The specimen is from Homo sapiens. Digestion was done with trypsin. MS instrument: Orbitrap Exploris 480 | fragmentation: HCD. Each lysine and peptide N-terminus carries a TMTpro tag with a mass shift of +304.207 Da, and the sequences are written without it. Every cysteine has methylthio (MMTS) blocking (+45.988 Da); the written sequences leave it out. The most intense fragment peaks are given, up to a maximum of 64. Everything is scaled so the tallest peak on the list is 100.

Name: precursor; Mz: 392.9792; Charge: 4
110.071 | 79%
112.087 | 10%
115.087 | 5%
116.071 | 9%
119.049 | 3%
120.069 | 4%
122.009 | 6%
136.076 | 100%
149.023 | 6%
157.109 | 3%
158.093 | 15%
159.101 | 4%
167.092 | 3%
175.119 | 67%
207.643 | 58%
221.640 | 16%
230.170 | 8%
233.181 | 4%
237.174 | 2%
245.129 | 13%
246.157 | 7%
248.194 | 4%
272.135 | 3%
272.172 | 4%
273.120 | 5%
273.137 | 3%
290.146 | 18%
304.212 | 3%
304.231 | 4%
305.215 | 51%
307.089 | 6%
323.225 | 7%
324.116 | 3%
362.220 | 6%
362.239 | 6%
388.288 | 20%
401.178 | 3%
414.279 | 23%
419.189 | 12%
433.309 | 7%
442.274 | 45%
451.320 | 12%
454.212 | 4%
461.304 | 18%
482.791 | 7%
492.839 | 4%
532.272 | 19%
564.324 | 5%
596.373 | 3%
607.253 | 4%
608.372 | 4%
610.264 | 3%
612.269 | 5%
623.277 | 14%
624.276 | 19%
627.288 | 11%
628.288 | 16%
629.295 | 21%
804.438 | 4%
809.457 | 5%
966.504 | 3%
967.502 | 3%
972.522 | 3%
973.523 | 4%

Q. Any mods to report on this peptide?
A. None to report.

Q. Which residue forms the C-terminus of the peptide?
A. Arginine, written R.

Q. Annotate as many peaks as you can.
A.
y1	175.12
y2	290.15
y3	419.19
y4	532.27
y5^2	482.79
y6^2	564.32
b1	442.27
b1^2	221.64
y1-H2O	157.11
y1-NH3	158.09
y2-H2O	272.14
y2-NH3	273.12
y3-H2O	401.18
a1	414.28
internal YK	596.37
imm(H)	110.07
imm(R-NH3)	112.09
imm(Y)	136.08
tag ion	305.22

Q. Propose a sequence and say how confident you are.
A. HYKIEDR
Assignment confidence: 0.99
Could also be: none found

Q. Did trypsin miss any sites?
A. Missed cleavages: 1; C-terminal to K3.

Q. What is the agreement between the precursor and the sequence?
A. Compared with the calculated m/z (392.9815), the error amounts to -5.8 ppm.

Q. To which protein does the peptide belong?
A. RNA transcription, translation and transport factor protein (RTRAF, Q9Y224), residues 39 to 45.